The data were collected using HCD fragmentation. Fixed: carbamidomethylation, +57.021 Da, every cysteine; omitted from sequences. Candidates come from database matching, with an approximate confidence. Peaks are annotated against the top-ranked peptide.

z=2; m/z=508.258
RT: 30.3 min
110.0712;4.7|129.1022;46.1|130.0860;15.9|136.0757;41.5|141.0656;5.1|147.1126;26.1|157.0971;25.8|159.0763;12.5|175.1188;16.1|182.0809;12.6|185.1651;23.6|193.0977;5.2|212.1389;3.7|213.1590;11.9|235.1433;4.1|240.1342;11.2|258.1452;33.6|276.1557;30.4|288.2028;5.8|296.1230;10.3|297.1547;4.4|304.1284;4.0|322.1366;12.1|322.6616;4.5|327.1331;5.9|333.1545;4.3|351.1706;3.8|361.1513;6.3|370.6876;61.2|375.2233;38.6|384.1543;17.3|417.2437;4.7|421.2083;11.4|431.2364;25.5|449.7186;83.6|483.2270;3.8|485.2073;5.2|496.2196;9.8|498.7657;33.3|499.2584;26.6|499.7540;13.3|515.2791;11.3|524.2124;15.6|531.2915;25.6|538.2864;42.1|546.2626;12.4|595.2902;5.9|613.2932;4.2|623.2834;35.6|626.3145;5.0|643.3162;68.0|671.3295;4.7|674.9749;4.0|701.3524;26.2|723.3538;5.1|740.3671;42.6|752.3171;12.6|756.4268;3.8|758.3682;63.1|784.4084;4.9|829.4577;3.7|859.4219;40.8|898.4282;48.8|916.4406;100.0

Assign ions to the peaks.
147.1126 is y1 | 276.1557 is y2 | 375.2233 is y3 | 538.2864 is y4 | 701.3524 is y5 | 758.3682 is y6 | 859.4219 is y7 | 916.4406 is y8 | 157.0971 is b2 | 258.1452 is b3 | 740.3671 is b7 | 130.0860 is y1-NH3 | 370.6876 is y6-H2O^2+ | 421.2083 is y7-H2O^2+ | 898.4282 is y8-H2O | 449.7186 is y8-H2O^2+ | 240.1342 is b3-H2O | 297.1547 is b4-H2O | 623.2834 is b6-H2O | 129.1022 is a2 | 499.2584 is precursor-H2O^2+ | 141.0656 is internal GT-H2O | 159.0763 is internal GT | 327.1331 is internal YY | 384.1543 is internal GYY | 483.2270 is internal GYYV | 136.0757 is imm Y

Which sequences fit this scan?
VGTGYYVEK
Conf.: firm
Other possibilities: -

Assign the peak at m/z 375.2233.
The peak at m/z 375.2233 is assigned to y3, which represents the last 3 residues (VEK), charge 1+.